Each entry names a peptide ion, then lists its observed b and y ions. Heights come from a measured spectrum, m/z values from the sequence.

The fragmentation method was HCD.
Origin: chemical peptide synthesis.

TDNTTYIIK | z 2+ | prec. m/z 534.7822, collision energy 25
147.1128   468 <y1>; 217.0819   405 <b2>; 260.1969   379 <y2>; 331.1248   430 <b3>; 369.7234   25 <y6++>; 373.2809   126 <y3>; 426.7449   38 <y7++>; 432.1725   76 <b4>; 484.2584   228 <y8++>; 536.3442   202 <y4>
637.3920   443 <y5>; 696.2835   51 <b6>; 738.4396   999 <y6>; 809.3676   89 <b7>; 852.4825   519 <y7>; 922.4517   76 <b8>; 967.5095   696 <y8>

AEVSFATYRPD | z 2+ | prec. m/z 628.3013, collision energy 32
201.0870   999 <b2>; 231.0975   170 <y2>; 300.1554   160 <b3>; 387.1987   140 <y3>; 534.2559   10 <b5>; 550.2620   150 <y4>; 651.3097   360 <y5>; 722.3468   539 <y6>; 869.4152   310 <y7>; 956.4472   589 <y8>
1025.5051   50 <b9>; 1055.5156   170 <y9>

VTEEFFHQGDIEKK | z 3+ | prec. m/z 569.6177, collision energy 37
147.1128   649 <y1>; 201.1234   649 <b2>; 275.2078   999 <y2>; 330.1660   10 <b3>; 404.2504   190 <y3>; 459.2086   20 <b4>; 477.7538   480 <y8++>; 517.3344   360 <y4>; 551.2880   250 <y9++>; 624.8222   260 <y10++>
632.3614   60 <y5>; 652.3013   30 <b11++>; 689.3828   500 <y6>; 753.8648   170 <y12++>; 804.3887   250 <y13++>; 817.4414   330 <y7>; 954.5003   509 <y8>; 1075.4844   30 <b9>; 1101.5687   210 <y9>; 1190.5112   10 <b10>
1248.6372   90 <y10>; 1377.6797   50 <y11>

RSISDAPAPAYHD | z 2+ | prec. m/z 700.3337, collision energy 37
134.0448   10 <y1>; 271.1037   999 <y2>; 315.6639   20 <b6++>; 364.1903   60 <b7++>; 399.7089   50 <b8++>; 434.1670   140 <y3>; 448.2352   80 <b9++>; 559.2834   589 <b5>; 602.2569   190 <y5>; 630.3206   240 <b6>
727.3734   50 <b7>; 798.4105   490 <b8>; 841.3839   30 <y8>; 966.5003   340 <b10>; 1129.5636   360 <b11>

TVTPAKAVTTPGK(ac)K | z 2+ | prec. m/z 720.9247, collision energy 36
147.1128   120 <y1>; 201.1234   629 <b2>; 302.1711   130 <b3>; 317.2183   180 <y2>; 374.2398   90 <y3>; 471.2926   999 <y4>; 486.2979   160 <y9++>; 521.8164   20 <y10++>; 570.3428   370 <y11++>; 572.3402   160 <y5>
620.8666   190 <y12++>; 669.3930   260 <b7>; 673.3879   280 <y6>; 768.4614   20 <b8>; 772.4564   250 <y7>; 843.4935   480 <y8>; 971.5884   200 <y9>; 1042.6255   130 <y10>; 1139.6783   460 <y11>; 1240.7260   120 <y12>

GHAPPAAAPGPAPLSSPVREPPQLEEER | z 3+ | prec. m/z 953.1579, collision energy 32
175.1190   97 <y1>; 195.0876   516 <b2>; 266.1248   548 <b3>; 304.1616   97 <y2>; 363.1775   32 <b4>; 433.2041   48 <y3>; 531.2674   32 <b6>; 602.3045   64 <b7>; 673.3416   97 <b8>; 827.4158   16 <b10>
931.9839   48 <y16++>; 997.4949   129 <y8>; 1016.0289   64 <y18++>; 1044.5397   81 <y19++>; 1093.0660   999 <y20++>; 1128.5846   226 <y21++>; 1164.1031   145 <y22++>; 1199.6217   113 <y23++>; 1248.1481   354 <y24++>; 1296.6744   628 <y25++>
1332.1930   145 <y26++>

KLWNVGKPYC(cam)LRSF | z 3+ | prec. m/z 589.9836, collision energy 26
166.0863   120 <y1>; 242.1863   120 <b2>; 253.1183   20 <y2>; 409.2194   20 <y3>; 413.7503   20 <b7++>; 428.2656   80 <b3>; 462.2767   50 <b8++>; 471.7287   799 <y7++>; 522.3035   50 <y4>; 535.7762   40 <y8++>
542.3085   40 <b4>; 543.8083   30 <b9++>; 564.2869   180 <y9++>; 613.8212   110 <y10++>; 641.3770   120 <b5>; 670.8427   280 <y11++>; 680.3657   20 <b11++>; 682.3341   160 <y5>; 698.3984   150 <b6>; 763.8823   999 <y12++>
820.4243   709 <y13++>; 826.4934   230 <b7>; 845.3975   90 <y6>; 942.4502   480 <y7>; 1070.5452   20 <y8>; 1127.5667   50 <y9>

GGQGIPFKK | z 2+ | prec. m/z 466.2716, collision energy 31
115.0502   130 <b2>; 147.1128   110 <y1>; 243.1088   110 <b3>; 260.1681   40 <y4++>; 275.2078   200 <y2>; 300.1302   260 <b4>; 409.2502   30 <y7++>; 413.2143   30 <b5>; 422.2762   80 <y3>; 437.7609   50 <y8++>
519.3289   999 <y4>; 632.4130   60 <y5>; 689.4344   340 <y6>; 817.4930   10 <y7>

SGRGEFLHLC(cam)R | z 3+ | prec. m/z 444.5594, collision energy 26
145.0608   20 <b2>; 175.1190   70 <y1>; 293.1499   779 <y4++>; 301.1619   10 <b3>; 317.6508   70 <b6++>; 335.1496   230 <y2>; 349.6920   90 <y5++>; 374.1928   30 <b7++>; 423.2262   120 <y6++>; 442.7223   529 <b8++>
448.2337   999 <y3>; 487.2259   190 <b5>; 499.2643   80 <b9++>; 516.2582   70 <y8++>; 579.2797   30 <b10++>; 585.2926   699 <y4>; 622.8195   20 <y10++>; 634.2944   519 <b6>; 698.3766   50 <y5>; 747.3784   719 <b7>
884.4373   20 <b8>

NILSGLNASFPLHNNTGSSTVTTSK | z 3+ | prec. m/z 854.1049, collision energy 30
147.1128   140 <y1>; 228.1343   999 <b2>; 234.1448   170 <y2>; 335.1925   200 <y3>; 341.2183   390 <b3>; 436.2402   340 <y4>; 485.2718   50 <b5>; 535.3086   110 <y5>; 667.3207   180 <y13++>; 723.3883   40 <y7>
772.3892   669 <y15++>; 810.4203   50 <y8>; 845.9234   270 <y16++>; 867.4418   180 <y9>; 889.4394   260 <y17++>; 924.9579   370 <y18++>; 968.4895   60 <y10>; 981.9794   470 <y19++>; 1038.5215   120 <y20++>; 1067.0322   300 <y21++>
1082.5323   180 <y11>; 1110.5482   849 <y22++>; 1167.0902   589 <y23++>; 1196.5753   270 <y12>; 1333.6343   170 <y13>; 1446.7183   40 <y14>; 1543.7711   340 <y15>

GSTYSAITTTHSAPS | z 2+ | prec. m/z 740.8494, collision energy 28
203.1026   999 <y2>; 246.1084   40 <b3>; 274.1397   30 <y3>; 409.1718   30 <b4>; 496.2038   30 <b5>; 498.2307   130 <y5>; 567.2409   60 <b6>; 599.2784   220 <y6>; 680.3250   30 <b7>; 700.3260   70 <y7>
781.3727   20 <b8>; 801.3737   290 <y8>; 914.4578   190 <y9>; 985.4949   150 <y10>; 1072.5270   220 <y11>; 1120.5270   20 <b11>; 1207.5590   50 <b12>; 1235.5902   40 <y12>; 1278.5961   260 <b13>

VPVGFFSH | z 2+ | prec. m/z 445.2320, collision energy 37
156.0768   999 <y1>; 197.1284   320 <b2>; 243.1088   589 <y2>; 353.2183   20 <b4>; 390.1772   270 <y3>; 395.6978   60 <y7++>; 537.2456   70 <y4>; 594.2671   430 <y5>; 693.3355   230 <y6>